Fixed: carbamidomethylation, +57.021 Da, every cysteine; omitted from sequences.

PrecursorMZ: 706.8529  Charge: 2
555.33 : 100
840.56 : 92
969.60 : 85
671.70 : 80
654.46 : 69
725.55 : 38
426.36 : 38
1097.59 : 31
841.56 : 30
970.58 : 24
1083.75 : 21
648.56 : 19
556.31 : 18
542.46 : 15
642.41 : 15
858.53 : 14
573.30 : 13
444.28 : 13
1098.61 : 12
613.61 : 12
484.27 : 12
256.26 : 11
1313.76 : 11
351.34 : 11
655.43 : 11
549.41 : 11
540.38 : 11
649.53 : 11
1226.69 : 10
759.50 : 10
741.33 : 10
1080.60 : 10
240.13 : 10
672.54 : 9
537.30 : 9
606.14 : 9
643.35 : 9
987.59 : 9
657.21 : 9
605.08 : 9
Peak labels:
256.26: y2
426.36: y4
654.46: y6
725.55: y7
840.56: y8
969.60: y9
1097.59: y10
549.41: y10 2+
1226.69: y11
1313.76: y12
444.28: b4
573.30: b5
759.50: b7
858.53: b8
987.59: b9
351.34: y3-H2O
537.30: y5-H2O
1080.60: y10-NH3
540.38: y10-H2O 2+
605.08: y11-H2O 2+
648.56: y12-H2O 2+
741.33: b7-H2O
555.33: y5 or b5-H2O
655.43: y6 M+1
841.56: y8 M+1
970.58: y9 M+1
1098.61: y10 M+1
Interpretation: VSEQEDAVEGLTK(+8.01)
Chance of being right: 99%
Mods: a heavy SILAC label on K13 | Formula: C52[13C]6H97N13[15N]2O25 | Monoisotopic mass: 1411.6922 Da | Mass error: -0.7 ppm | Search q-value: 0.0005 | Measured neutral mass: 1411.691 Da

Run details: organism=Mus musculus. Proteins were proteolysed with trypsin. The instrument in this experiment was LTQ Orbitrap Velos; ions were fragmented by CID. Fragment masses are of low resolution, good to about 0.5 m/z.